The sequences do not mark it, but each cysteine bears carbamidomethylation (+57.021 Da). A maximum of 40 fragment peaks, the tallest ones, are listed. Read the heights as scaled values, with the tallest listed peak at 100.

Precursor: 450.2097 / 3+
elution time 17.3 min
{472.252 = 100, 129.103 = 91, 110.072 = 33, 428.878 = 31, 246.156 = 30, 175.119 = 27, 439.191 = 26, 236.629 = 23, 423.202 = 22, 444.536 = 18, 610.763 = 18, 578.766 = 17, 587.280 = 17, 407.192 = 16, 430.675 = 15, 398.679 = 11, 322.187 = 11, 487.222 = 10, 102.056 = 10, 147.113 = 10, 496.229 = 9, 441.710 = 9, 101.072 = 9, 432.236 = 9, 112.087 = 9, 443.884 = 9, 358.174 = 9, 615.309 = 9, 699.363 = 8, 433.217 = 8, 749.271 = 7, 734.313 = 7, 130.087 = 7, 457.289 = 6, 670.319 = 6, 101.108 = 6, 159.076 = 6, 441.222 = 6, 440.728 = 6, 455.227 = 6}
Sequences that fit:
#1 KNDEKM[+15.9949]DPEAR 99%
Molecular formula: C53H89N17O22S
Calculated monoisotopic mass: 1347.6089 Da
Mass error: -1.2 ppm
Source protein: RNA helicase aquarius (AQR, O60306)
Residues whose order the peaks leave open: N2-D3, P8-E9
Annotated peaks: y(1) (175.12) | y(2) (246.16) | y(4) (472.25) | y(4)^2 (236.63) | y(5) (587.28) | y(6) (734.31) | y(8)^2 (496.23) | y(10)^2 (610.76) | b(3) (358.17) | b(4) (487.22) | b(5) (615.31) | b(7)^2 (439.19) | y(4)-17 (455.23) | y(6)-64 (670.32) | y(10)-64^2 (578.77) | b(7)-17^2 (430.68) | a(1) (101.11) | precursor-64^3 (428.88) | precursor-17^3 (444.54) | imm(E) (102.06) | imm(R-17) (112.09)

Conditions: Biological source: Homo sapiens. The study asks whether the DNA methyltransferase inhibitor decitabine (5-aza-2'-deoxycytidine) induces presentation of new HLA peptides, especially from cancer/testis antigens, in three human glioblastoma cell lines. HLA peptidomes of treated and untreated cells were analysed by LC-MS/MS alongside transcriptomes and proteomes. Sample conditions: material: glioblastoma cell line cells. Fragmentation used: HCD.